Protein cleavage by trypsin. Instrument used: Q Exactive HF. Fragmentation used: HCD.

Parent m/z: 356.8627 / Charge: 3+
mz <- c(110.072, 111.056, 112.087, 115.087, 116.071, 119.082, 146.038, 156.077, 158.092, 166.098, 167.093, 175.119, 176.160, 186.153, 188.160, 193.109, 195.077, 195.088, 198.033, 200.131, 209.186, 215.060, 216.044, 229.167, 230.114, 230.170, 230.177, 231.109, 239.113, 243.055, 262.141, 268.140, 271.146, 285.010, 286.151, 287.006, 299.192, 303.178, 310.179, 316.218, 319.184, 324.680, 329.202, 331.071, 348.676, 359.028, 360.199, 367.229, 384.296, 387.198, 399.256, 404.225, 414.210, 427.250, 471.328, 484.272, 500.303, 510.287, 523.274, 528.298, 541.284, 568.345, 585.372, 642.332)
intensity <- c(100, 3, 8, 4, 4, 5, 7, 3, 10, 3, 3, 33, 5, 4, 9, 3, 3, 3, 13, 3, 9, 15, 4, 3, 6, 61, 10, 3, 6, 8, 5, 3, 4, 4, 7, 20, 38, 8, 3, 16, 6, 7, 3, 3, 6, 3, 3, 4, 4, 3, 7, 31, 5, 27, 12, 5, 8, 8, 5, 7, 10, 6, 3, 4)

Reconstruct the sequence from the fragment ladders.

The 3+ precursor at m/z 356.8627 corresponds to a neutral mass of 1067.566 Da.

y ions read from the C-terminal end; the starting point is water plus a proton (19.018):
y1 175.119: +156.101 = R
y2 303.178: +128.059 = Q
y3 404.225: +101.047 = T
y4 541.284: +137.059 = H
y5 642.332: +101.048 = T
Subtract the last y ion from the whole peptide (MH+): 426.24 = a stretch of undetermined residues

b series | from N-terminus | start H+ (1.007):
b1 299.192: +298.185 = S(-18.01) with the terminal +229.16
b2 427.250: +128.058 = Q
b3 528.298: +101.048 = T

Sequence matched: (+229.16)-S(-18.01)QTHTQR (theoretical mass 1067.567 Da).

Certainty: 0.90
Peak annotations: 110.07 = imm. H, 112.09 = imm. R-NH3, 158.09 = y1-NH3, 175.12 = y1, 230.11 = int QT, 230.17 = intact tag, 239.11 = int TH, 262.14 = y4-H2O++, 271.15 = y4++, 286.15 = y2-NH3, 299.19 = b1, 303.18 = y2, 387.20 = y3-NH3, 399.26 = a2, 404.23 = y3, 427.25 = b2, 500.30 = a3, 510.29 = b3-H2O, 523.27 = y4-H2O, 528.30 = b3, 541.28 = y4, 642.33 = y5